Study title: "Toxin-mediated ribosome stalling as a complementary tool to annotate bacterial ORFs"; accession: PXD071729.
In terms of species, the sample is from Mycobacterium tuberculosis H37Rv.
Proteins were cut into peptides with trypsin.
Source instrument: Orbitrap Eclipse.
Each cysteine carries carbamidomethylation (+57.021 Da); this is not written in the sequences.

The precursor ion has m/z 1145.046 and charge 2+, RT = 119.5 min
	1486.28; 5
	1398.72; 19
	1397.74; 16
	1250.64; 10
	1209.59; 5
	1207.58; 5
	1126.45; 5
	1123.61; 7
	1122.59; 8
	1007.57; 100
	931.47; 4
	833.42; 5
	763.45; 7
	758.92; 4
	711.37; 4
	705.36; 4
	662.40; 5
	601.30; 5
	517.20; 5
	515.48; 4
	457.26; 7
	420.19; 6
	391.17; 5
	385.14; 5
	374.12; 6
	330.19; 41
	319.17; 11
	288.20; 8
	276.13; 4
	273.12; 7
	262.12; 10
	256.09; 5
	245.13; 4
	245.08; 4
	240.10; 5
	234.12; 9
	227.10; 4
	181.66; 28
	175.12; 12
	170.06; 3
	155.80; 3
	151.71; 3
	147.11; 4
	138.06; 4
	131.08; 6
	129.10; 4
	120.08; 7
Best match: SANFDEEVFQDPFTFNILR [firm]
Chemical formula: C105H149N25O33
Monoisotopic mass: 2288.0750 Da
Source protein: Steroid C26-monooxygenase (cyp125, P9WPP1)
Location: 343-361
Measured neutral mass: 2288.077 Da
Order not shown by the fragments: S1-N3, D5-V8, P12-F13, F15-I17
Fragment matches: 120.08 is Imm-F, 131.08 is a2, 175.12 is y1, 234.12 is NF-CO internal, 245.08 is DE internal, 245.13 is PF internal, 256.09 is b3-NH3, 262.12 is NF internal, 273.12 is b3, 276.13 is FQ internal, 288.20 is y2, 374.12 is DEE internal, 420.19 is b4, 517.20 is b5-H2O, 662.40 is y5, 763.45 is y6, 1007.57 is y8, 1122.59 is y9, 1250.64 is y10, 1397.74 is y11